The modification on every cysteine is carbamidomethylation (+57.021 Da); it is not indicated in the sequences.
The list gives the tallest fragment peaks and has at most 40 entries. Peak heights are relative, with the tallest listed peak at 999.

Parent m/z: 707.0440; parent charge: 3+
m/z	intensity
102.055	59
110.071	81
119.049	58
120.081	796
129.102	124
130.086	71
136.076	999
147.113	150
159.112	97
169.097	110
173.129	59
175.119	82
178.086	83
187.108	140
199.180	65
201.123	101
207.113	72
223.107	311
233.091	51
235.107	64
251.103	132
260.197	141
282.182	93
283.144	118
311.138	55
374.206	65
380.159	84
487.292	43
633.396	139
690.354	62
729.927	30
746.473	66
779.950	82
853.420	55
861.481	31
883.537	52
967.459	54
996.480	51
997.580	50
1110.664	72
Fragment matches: 110.07 (immonium H) | 120.08 (immonium F) | 129.10 (y1-H2O) | 130.09 (y1-NH3) | 136.08 (immonium Y) | 147.11 (y1) | 173.13 (SL-CO internal) | 201.12 (SL internal) | 207.11 (SF-CO internal) | 223.11 (a2) | 233.09 (b2-H2O) | 235.11 (SF internal) | 251.10 (b2) | 260.20 (y2) | 283.14 (FY-CO internal) | 311.14 (FY internal) | 374.21 (LPY internal) | 380.16 (b3-H2O) | 487.29 (LPYI internal) | 633.40 (y5) | 746.47 (y6) | 779.95 (y13++) | 861.48 (y14++) | 883.54 (y7) | 997.58 (y8) | 1110.66 (y9)
Candidates, best first:
  YSFYTFSLLNHLPYIIK, 99%
Modifications: none
Explained intensity: 79%
Backbone bonds with an ion: 10 of 16
Measured neutral mass: 2118.110 Da
Residues the ladder does not order: Y1-S2, T5-L8, P13-I15

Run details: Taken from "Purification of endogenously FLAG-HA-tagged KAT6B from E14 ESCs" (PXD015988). The biological material was derived from Mus musculus. Sample conditions: strain: E14 embryonic stem cells; material: nuclear extract; genotype: endogenous N-terminal FLAG-HA-tagged Kat6b; treatment: FLAG affinity purification, bait KAT6B; extract: anti-FLAG pull-down eluate, in-gel trypsin digest. The enzyme used for digestion was trypsin. The spectra come from Orbitrap Fusion Lumos, and fragmentation was by HCD.